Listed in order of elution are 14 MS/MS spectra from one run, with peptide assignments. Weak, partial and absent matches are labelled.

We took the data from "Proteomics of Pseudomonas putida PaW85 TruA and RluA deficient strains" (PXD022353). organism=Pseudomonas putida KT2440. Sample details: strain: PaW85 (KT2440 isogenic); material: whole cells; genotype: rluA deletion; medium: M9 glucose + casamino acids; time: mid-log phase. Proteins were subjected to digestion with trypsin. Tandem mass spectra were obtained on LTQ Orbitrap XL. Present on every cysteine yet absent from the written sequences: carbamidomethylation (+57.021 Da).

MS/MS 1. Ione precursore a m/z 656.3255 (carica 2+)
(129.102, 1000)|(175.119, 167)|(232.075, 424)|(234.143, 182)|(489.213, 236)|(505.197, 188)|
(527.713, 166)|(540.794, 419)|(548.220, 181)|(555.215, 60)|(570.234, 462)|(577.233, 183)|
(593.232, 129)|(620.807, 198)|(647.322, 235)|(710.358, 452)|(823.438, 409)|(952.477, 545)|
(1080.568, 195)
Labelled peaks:
ion	m/z
y1 +R	175.119
y8	952.477
precursor-H2O++	647.322
First choice: KGSSYGSREQGR (60%)

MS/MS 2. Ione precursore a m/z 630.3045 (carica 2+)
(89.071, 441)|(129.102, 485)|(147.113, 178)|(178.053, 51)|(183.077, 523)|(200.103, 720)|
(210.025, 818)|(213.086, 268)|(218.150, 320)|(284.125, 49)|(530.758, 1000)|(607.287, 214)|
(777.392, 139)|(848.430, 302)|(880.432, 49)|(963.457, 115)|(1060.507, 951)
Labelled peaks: -
First choice: no peptide assigned

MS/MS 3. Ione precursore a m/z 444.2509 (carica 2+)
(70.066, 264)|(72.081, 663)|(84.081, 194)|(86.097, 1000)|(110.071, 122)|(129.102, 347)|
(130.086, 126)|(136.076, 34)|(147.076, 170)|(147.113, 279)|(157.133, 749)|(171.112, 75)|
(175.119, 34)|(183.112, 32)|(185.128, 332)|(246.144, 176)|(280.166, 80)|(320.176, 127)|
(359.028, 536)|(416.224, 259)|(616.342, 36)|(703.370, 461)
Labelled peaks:
ion	m/z
y1 +R	175.119
y4 +SPG	416.224
y6 +SL	616.342
y7 +S	703.370
b2 +AL	185.128
a2	157.133
imm(P)	70.066
imm(L/I)	86.097
First choice: ALSSLSPGR (75%)

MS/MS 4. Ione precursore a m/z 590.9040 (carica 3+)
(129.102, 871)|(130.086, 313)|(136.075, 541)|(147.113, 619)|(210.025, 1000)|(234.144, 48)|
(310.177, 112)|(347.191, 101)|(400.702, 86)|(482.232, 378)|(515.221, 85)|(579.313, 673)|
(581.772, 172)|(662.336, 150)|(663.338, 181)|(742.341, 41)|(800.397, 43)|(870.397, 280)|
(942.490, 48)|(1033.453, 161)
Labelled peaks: -
First choice: unidentified

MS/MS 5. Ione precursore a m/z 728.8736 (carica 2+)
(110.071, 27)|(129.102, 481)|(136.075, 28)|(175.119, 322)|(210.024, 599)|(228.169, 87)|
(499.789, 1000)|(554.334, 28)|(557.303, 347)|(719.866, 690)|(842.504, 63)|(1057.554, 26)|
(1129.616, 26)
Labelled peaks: -
First choice: none found

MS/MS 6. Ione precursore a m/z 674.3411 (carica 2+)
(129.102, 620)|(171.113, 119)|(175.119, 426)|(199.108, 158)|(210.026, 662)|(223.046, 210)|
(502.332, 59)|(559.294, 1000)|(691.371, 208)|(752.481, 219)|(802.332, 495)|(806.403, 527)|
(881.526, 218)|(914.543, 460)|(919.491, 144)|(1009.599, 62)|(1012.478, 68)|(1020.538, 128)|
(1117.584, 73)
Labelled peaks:
ion	m/z
y1 +R	175.119
y6	691.371
y7 +D	806.403
y8 +L	919.491
y9 +T	1020.538
y10 +P	1117.584
y10++	559.294
int. TP-CO	171.113
int. TP	199.108
First choice: ETPTLDSQTLSR (99%)
Modifications: none
Chemical formula: C55H94N16O23
Share of listed intensity explained: 48%
Taxon: Pseudomonas putida

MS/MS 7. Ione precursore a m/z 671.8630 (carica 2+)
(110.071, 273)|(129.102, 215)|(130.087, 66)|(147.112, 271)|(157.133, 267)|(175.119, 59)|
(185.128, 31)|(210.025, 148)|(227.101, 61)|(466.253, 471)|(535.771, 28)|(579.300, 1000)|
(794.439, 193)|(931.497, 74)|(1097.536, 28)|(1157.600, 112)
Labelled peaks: -
First choice: no confident match

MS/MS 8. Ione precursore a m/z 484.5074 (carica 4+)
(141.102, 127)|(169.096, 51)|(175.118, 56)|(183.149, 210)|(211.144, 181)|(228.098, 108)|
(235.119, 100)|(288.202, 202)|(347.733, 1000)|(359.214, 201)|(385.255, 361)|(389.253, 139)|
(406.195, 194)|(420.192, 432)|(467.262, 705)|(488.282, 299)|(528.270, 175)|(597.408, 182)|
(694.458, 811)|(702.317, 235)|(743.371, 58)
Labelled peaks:
ion	m/z
y1 +R	175.118
y2 +L	288.202
y4 +AE	488.282
y6++ +TK	359.214
y13++	743.371
y14+++ +P	528.270
b2 +IP	211.144
a2	183.149
First choice: IPAAPHLSCVGDTKAELR (90%)
Modifications: only the fixed ones
Chemical formula: C83H139N25O26S
Share of listed intensity explained: 24%
Taxon: Pseudomonas putida

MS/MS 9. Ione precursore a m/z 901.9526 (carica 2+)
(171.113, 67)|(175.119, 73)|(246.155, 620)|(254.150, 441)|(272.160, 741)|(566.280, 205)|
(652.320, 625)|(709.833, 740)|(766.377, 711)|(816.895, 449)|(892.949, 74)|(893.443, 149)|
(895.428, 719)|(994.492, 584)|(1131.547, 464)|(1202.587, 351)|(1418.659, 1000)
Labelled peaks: -
First choice: unassigned

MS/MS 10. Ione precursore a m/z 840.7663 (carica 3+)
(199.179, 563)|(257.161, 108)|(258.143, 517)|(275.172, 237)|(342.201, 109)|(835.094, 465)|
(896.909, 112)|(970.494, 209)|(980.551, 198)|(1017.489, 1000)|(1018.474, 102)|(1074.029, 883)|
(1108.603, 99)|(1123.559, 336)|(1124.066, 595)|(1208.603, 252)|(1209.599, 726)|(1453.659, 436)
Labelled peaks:
ion	m/z
y2 +QK	275.172
y9	980.551
y11 +GA	1108.603
b9	970.494
b18++	896.909
b21++ +LGA	1017.489
b22++ +L	1074.029
b23++ +V	1123.559
y2-H2O	257.161
y2-NH3	258.143
precursor-NH3+++	835.094
b23++ M+1	1124.066
First choice: NRDAITGLEGEGAQGAHDLGALVQK (90%)
Modifications: none
Chemical formula: C105H174N34O38
Share of listed intensity explained: 69%
Taxon: Pseudomonas putida

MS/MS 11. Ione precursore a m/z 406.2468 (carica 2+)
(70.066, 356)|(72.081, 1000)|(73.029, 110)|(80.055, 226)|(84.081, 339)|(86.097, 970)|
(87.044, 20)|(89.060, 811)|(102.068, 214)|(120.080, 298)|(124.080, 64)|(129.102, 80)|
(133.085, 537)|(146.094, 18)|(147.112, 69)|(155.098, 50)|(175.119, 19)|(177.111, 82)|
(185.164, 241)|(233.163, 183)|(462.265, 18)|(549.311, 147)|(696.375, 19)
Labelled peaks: -
First choice: no reliable match

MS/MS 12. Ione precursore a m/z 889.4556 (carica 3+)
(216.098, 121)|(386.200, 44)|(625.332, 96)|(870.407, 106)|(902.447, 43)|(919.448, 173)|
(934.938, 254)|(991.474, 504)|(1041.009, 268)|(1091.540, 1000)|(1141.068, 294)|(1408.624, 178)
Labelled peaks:
ion	m/z
y9	919.448
y15++	870.407
y16++ +E	934.938
y17++ +I	991.474
y18++ +V	1041.009
y19++ +T	1091.540
y20++ +V	1141.068
b4	386.200
int. SQ	216.098
First choice: LGSQVTVIEYLDRICPGTDTETAK (90%)
Modifications: only the fixed ones
Chemical formula: C114H188N30O41S
Share of listed intensity explained: 90%

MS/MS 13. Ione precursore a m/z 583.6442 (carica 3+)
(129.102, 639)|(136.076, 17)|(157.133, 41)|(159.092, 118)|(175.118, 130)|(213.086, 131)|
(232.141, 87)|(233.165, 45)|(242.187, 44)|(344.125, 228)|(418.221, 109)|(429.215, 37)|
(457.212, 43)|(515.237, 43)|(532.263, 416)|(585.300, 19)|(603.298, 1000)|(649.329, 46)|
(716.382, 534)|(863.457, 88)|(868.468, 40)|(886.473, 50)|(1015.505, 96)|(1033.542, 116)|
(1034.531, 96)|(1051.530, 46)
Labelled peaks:
ion	m/z
y1 +R	175.118
y2 +G	232.141
y3 +W	418.221
y4 +N	532.263
y5 +A	603.298
y6 +L	716.382
y7 +F	863.457
y9 +ST	1051.530
b2 +IK	242.187
b5 +PDM	585.300
b8 +LST	886.473
b9 +F	1033.542
y4-NH3	515.237
b8-H2O	868.468
int. PD	213.086
int. PDM	344.125
int. PDML	457.212
imm(W)	159.092
First choice: IKPDMLSTFLANWGR (90%) / VKPEMLSTFLANWGR (10%)
Modifications: none
Chemical formula: C80H125N21O21S
Share of listed intensity explained: 76%
Taxon: Pseudomonas putida

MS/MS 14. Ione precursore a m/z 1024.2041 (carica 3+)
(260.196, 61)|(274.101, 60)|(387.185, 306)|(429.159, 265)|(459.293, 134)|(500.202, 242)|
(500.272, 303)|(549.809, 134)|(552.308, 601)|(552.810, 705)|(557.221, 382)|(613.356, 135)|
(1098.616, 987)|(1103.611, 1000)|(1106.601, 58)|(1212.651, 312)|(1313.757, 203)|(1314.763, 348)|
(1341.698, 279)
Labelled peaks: -
First choice: no reliable match